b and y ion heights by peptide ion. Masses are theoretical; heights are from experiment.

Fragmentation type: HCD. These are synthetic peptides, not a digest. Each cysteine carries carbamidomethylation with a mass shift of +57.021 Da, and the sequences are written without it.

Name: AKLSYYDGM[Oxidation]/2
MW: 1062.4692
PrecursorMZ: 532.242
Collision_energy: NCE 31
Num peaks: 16
166.0532 89 y1
200.1394 64 b2
223.0747 100 y2
313.2234 28 b3
338.1017 47 y3
400.2554 21 b4
421.2082 2 b7^2
501.1650 43 y4
563.3188 23 b5
664.2283 17 y5
726.3821 19 b6
751.2603 6 y6
841.4091 24 b7
864.3444 11 y7
898.4305 17 b8
992.4393 4 y8

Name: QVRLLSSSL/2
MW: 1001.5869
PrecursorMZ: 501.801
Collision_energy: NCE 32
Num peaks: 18
132.1019 80 y1
219.1339 100 y2
228.1343 3 b2
249.1634 1 b4^2
305.7054 4 b5^2
306.1660 7 y3
349.2214 4 b6^2
384.2354 18 b3
392.7374 2 b7^2
393.1980 2 y4
436.2534 8 b8^2
497.3195 14 b4
610.4035 43 b5
697.4355 46 b6
775.4672 21 y7
784.4676 66 b7
871.4996 60 b8
874.5356 4 y8

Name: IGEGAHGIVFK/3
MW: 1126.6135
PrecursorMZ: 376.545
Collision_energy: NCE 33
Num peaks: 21
147.1128 100 y1
171.1128 16 b2
197.1284 3 y3^2
282.1812 2 y5^2
294.1812 75 y2
311.6508 2 b7^2
350.7107 42 y6^2
386.2292 6 y7^2
393.2496 18 y3
414.7400 28 y8^2
479.2613 7 y9^2
506.3337 2 y4
507.7720 25 y10^2
563.3552 41 y5
565.2729 6 b6
622.2944 57 b7
700.4141 27 y6
735.3784 3 b8
771.4512 3 y7
828.4727 16 y8
834.4468 2 b9

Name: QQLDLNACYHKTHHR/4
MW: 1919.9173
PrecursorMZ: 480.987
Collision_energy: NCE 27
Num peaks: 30
156.5926 2 y2^2
175.1190 15 y1
225.1220 3 y3^2
257.1244 7 b2
275.6459 2 y4^2
312.1779 8 y2
326.8387 2 y7^3
339.6934 6 y5^2
370.2085 2 b3
380.1823 8 y8^3
403.8613 21 y9^3
408.2228 19 y6^2
441.8756 31 y10^3
449.2368 9 y3
479.5703 33 y11^3
485.2354 10 b4
489.7545 38 y7^2
517.9127 39 y12^3
550.2845 19 y4
555.6073 25 y13^3
569.7698 63 y8^2
598.3195 8 b5
605.2883 95 y9^2
662.3098 100 y10^2
678.3794 9 y5
712.3624 4 b6
718.8519 29 y11^2
776.3653 25 y12^2
815.4384 4 y6
978.5016 1 y7

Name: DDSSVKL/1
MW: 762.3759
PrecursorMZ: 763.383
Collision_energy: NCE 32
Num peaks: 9
231.0612 27 b2
260.1969 100 y2
318.0932 14 b3
359.2653 13 y3
405.1252 29 b4
446.2973 6 y4
504.1936 8 b5
533.3293 21 y5
648.3563 10 y6

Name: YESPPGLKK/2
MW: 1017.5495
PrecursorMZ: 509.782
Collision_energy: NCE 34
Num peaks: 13
147.1128 13 y1
275.2078 9 y2
293.1132 51 b2
320.2130 10 y6^2
363.7291 5 y7^2
380.1452 8 b3
388.2918 2 y3
445.3133 4 y4
542.3661 32 y5
639.4188 64 y6
726.4509 100 y7
855.4935 21 y8
872.4512 1 b8